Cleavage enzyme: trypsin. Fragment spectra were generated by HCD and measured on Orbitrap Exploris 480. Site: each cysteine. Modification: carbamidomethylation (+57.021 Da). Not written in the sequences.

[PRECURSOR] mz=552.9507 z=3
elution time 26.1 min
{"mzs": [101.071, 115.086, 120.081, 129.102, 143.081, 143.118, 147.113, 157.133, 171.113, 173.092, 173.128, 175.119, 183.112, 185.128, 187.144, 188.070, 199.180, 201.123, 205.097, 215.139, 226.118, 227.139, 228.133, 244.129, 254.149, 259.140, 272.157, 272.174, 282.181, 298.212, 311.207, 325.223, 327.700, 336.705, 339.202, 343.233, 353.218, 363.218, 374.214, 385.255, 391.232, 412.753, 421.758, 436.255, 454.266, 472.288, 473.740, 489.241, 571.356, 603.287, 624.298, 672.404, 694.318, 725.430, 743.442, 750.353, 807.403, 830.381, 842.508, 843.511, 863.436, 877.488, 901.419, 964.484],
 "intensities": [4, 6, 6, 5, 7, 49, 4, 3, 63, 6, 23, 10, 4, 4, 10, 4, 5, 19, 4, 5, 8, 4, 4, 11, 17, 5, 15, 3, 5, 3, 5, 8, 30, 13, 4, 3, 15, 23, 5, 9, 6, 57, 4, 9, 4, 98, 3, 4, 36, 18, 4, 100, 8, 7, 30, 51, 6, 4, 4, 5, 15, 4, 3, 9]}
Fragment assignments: no assignments
Matches: unknown
Precursor neutral mass: 1655.830 Da